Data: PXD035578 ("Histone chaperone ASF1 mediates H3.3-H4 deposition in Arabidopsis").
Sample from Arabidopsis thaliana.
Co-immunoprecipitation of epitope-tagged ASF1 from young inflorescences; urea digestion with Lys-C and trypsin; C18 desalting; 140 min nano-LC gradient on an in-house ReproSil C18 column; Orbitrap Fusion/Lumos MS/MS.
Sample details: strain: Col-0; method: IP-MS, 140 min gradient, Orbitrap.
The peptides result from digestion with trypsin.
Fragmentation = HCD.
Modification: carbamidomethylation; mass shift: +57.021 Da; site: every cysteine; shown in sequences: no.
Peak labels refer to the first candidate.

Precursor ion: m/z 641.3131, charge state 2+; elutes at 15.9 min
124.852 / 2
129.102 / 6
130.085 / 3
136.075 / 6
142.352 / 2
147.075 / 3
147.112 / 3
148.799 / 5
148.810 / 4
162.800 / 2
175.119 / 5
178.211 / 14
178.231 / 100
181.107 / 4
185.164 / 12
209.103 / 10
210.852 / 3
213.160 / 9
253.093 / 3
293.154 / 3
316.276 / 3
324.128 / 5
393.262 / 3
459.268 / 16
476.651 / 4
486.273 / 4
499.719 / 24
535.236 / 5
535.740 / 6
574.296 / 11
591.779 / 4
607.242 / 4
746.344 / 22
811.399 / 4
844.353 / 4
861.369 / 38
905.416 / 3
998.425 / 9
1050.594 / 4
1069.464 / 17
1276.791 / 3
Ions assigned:
y8 861.37
y9^2+ 499.72
y7 746.34
y10 1069.46
y4 459.27
a2 185.16
y5 574.30
AH internal 209.10
y9 998.43
b2 213.16
y10^2+ M+1 535.74
y1 175.12
y10^2+ 535.24
AHD internal 324.13
AH-CO internal 181.11
y11^2+ 591.78
HD internal 253.09
Leading candidate: VIAHDGDDLGNR, probability 99%
Modifications: none
Calculated monoisotopic mass: 1280.6109 Da
Precursor mass error: +0.6 ppm
Bond coverage: 8 of 11
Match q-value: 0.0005
Specificity: one end was not made by the enzyme
Stretches of unproven order: G6-D7, L9-N11